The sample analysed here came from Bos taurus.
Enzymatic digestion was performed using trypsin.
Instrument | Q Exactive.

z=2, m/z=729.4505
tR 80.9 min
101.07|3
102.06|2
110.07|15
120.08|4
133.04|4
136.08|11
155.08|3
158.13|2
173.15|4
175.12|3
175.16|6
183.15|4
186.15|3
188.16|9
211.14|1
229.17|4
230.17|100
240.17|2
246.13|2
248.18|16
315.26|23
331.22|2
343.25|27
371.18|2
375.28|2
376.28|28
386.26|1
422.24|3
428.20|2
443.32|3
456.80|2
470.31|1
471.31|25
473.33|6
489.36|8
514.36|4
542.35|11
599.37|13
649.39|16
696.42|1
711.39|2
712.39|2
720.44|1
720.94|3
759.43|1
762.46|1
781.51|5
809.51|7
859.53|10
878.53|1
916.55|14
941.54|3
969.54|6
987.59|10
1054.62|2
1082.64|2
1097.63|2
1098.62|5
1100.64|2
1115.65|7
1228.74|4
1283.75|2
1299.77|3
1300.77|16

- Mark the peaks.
  376.28 y1, 489.36 y2, 649.39 y3, 859.53 y5, 916.55 y6, 987.59 y7, 1115.65 y8, 343.25 b1, 471.31 b2, 542.35 b3, 599.37 b4, 696.42 b5, 809.51 b6, 969.54 b7, 1098.62 y8-NH3, 315.26 a1, 443.32 a2, 514.36 a3, 781.51 a6, 941.54 a7, 720.44 prec-H2O(2+), 720.94 prec-NH3(2+), 155.08 internal-GP, 183.15 internal-PI-CO, 211.14 internal-PI, 371.18 internal-PIC[Carbamidomethyl], 428.20 internal-GPIC[Carbamidomethyl], 101.07 imm(Q), 133.04 imm(C(cam)), 230.17 cleaved tag

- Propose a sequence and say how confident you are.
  {"[TMT6plex]-IQAGPIC[Carbamidomethyl]IK[TMT6plex]": "confident"}

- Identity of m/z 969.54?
  That's b7 at m/z 969.54, in other words the first 7 residues (IQAGPIC), charge 1+.

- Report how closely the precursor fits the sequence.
  The mass error is +1.6 ppm, as the calculated m/z is 729.4494.